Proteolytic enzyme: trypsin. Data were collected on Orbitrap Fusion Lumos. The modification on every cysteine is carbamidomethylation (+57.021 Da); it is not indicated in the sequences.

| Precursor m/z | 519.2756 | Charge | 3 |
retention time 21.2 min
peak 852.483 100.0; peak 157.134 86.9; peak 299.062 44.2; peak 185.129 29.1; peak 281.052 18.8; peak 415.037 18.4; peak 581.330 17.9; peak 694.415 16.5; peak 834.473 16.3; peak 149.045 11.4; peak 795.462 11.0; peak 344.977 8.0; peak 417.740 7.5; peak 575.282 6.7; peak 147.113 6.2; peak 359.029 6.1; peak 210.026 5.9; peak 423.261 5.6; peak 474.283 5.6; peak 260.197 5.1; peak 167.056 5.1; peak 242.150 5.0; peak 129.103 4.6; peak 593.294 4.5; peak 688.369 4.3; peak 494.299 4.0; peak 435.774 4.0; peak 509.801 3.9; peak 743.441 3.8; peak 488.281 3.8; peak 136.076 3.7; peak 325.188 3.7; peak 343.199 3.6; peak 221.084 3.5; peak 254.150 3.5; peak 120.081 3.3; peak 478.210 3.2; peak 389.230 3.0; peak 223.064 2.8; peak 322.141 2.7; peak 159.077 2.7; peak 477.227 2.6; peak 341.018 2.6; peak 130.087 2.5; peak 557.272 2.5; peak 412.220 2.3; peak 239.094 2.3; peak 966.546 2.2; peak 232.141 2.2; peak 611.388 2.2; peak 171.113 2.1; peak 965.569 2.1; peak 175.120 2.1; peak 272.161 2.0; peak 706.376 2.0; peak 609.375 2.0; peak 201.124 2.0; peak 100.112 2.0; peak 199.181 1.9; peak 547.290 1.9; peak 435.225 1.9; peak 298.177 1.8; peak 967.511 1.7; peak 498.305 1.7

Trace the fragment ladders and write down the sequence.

Precursor (3+) at m/z 519.2756: neutral mass 1554.805 Da.

In the y series, reading runs from the C-terminus and begins at water plus a proton (19.018):
y1 147.113: +128.095 = K
y2 260.197: +113.084 = L/I
y3 423.261: +163.064 = Y
y4 494.299: +71.038 = A
y5 581.330: +87.031 = S
y6 694.415: +113.085 = L/I
y7 795.462: +101.047 = T
y8 852.483: +57.021 = G
y9 965.569: +113.086 = L/I
Gap between the last y ion and the whole peptide (MH+): 590.24 = a stretch that the mass alone does not identify

Putting the steps together: (590.24 Da)LGTLSAYLK. This is not a full sequence. Any L could be I.

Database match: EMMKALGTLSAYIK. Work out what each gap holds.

Gap 590.24 -> EMMKA (590.256)
Total: 1554.815 Da calculated, 1554.805 Da from the precursor.

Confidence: 90%
Explained peaks: 852.48 -> y8; 581.33 -> y5; 694.42 -> y6; 834.47 -> y8-H2O; 795.46 -> y7; 417.74 -> y8-H2O++; 147.11 -> y1; 423.26 -> y3; 474.28 -> y9-H2O++; 260.20 -> y2; 242.15 -> internal ALG; 129.10 -> y1-H2O; 494.30 -> y4; 509.80 -> y10-H2O++; 136.08 -> Imm-Y; 343.20 -> internal ALGT; 254.15 -> internal LGT-H2O; 389.23 -> y7-H2O++; 322.14 -> internal SAY; 130.09 -> y1-NH3; 965.57 -> y9; 272.16 -> internal LGT; 435.23 -> internal LSAY